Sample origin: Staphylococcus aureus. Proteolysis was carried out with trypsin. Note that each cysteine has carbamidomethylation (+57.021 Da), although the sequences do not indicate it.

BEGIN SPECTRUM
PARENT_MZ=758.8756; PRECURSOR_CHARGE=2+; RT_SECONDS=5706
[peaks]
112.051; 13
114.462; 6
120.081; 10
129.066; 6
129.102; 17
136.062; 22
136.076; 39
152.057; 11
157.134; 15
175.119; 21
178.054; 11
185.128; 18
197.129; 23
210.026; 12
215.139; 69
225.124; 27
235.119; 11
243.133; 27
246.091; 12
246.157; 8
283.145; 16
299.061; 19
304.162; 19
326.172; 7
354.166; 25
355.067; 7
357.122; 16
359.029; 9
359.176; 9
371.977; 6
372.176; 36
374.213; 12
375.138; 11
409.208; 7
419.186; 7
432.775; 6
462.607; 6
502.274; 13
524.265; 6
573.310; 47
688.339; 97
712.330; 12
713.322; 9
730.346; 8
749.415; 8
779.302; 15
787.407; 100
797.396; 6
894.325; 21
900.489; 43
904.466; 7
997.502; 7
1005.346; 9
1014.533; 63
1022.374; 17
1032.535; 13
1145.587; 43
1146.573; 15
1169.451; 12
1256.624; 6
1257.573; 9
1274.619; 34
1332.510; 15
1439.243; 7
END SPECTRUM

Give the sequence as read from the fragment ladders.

A neutral mass of 1515.737 Da follows from the precursor at m/z 758.8756 with charge 2+.

Start at 19.018 (water plus a proton) and follow the y series from the C-terminus:
y1 175.119: +156.101 = R
y2 246.157: +71.038 = A
y3 374.213: +128.056 = Q
y4 502.274: +128.061 = Q
y5 573.310: +71.036 = A
y6 688.339: +115.029 = D
y7 787.407: +99.068 = V
y8 900.489: +113.082 = L/I
y9 1014.533: +114.044 = N
y11 1274.619: +260.086 = possibly E + M (order not shown)
Between the last y ion and the whole peptide (MH+): 242.12 = possibly E + L/I, or K + N (order not shown)

b ions: N-terminus first, starting mass one proton (1.007):
b2 243.133: +242.126 = possibly E + L/I, or K + N (order not shown)
b3 372.176: +129.043 = E
b? 730.346: +358.170 = a gap (residues unknown)

From b 372.176, y 1014.533 and the neutral mass: 131.04 = M

The steps fix <gap 242.126>EMNLVDAQQAR, where a mass stands for residues that they leave open. Read L as L or I.

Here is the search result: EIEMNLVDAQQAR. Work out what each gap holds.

- EI: calculated 242.127, observed 242.126
The whole peptide comes to 1515.735 Da, against 1515.737 measured.

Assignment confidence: 99%
Fragment assignments:
  175.119 y1
  215.139 a2
  225.124 b2-H2O
  243.133 b2
  246.091 MN internal
  246.157 y2
  354.166 b3-H2O
  359.176 MNL internal
  372.176 b3
  374.213 y3
  502.274 y4
  573.310 y5
  688.339 y6
  712.330 b6-H2O
  713.322 b6-NH3
  730.346 b6
  787.407 y7
  900.489 y8
  997.502 y9-NH3
  1014.533 y9
  1274.619 y11